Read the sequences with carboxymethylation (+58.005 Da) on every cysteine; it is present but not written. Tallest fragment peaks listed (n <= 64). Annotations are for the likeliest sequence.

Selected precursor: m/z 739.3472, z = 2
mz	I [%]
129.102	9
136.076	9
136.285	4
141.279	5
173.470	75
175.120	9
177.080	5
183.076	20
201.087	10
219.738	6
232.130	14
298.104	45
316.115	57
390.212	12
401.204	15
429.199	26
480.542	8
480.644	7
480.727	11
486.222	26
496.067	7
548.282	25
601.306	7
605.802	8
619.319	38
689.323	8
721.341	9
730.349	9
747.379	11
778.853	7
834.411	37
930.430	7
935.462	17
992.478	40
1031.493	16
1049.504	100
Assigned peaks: 175.12: y1, 390.21: y3, 548.28: y5, 619.32: y6, 747.38: y7, 834.41: y8, 935.46: y9, 992.48: y10, 1049.50: y11, 201.09: b2, 316.12: b3, 429.20: b4, 486.22: b5, 930.43: b10, 601.31: y6-H2O, 1031.49: y11-H2O, 183.08: b2-H2O, 298.10: b3-H2O, 401.20: a4, 730.35: precursor-H2O^2
Proposed sequence: [Formyl]-ATDLGGTSQAGTSQR (90%)
Mods: formylation on the N-terminus | Chemical formula: C57H96N20O26 | Calculated mass: 1476.6805 Da | Error: -0.4 ppm | Explained intensity: 73% | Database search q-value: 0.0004 | Protein's organism: Homo sapiens | Precursor neutral mass: 1476.680 Da

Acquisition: Species of origin: Homo sapiens. BioID proximity labelling in immortalized human podocytes with BirA-tagged RhoA, Rac1 and Cdc42 baits. Baits cover wild-type, nucleotide-free and constitutively active forms to map interactors of each nucleotide state. Sample details: material: immortalized podocytes, streptavidin pulldown; treatment: BioID bait Rac1; genotype: nucleotide-free mutant. The peptides result from digestion with trypsin. Instrument of acquisition: Orbitrap Fusion.